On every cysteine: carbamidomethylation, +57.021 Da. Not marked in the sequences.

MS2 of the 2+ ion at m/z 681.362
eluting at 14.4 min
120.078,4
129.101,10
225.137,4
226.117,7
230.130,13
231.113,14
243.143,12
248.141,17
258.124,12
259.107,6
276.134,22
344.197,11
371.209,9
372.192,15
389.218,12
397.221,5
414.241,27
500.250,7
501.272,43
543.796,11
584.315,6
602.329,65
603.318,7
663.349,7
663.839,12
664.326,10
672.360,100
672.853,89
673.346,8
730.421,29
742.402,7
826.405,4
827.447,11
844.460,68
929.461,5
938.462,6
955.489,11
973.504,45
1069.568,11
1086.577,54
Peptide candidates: {"QFLENKTSPAAR": "99%"}
Monoisotopic mass: 1360.7099 Da
Order not shown by the fragments: Q1-F2, P9-R12
Matched peaks: immonium F 120.078 | int(NK) 243.143 | a2 248.141 | b2-H2O 258.124 | b2-NH3 259.107 | b2 276.134 | b3-H2O 371.209 | b3-NH3 372.192 | b3 389.218 | y4-NH3 397.221 | y4 414.241 | b4-H2O 500.250 | y5 501.272 | y10++ 543.796 | y6-H2O 584.315 | y6 602.329 | parent-H2O++ 672.360 | parent-NH3++ 672.853 | y7 730.421 | b6-H2O 742.402 | y8-NH3 827.447 | y8 844.460 | y9-H2O 955.489 | y9 973.504 | y10-NH3 1069.568 | y10 1086.577

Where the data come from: The material is from Cyprinus carpio. Experimental condition: material: skin mucus; treatment: Ichthyophthirius multifiliis exposure by cohabitation; time: 9 days post-exposure; group: exposed 9 days. The proteins underwent trypsin digestion. Data acquired on TripleTOF 5600.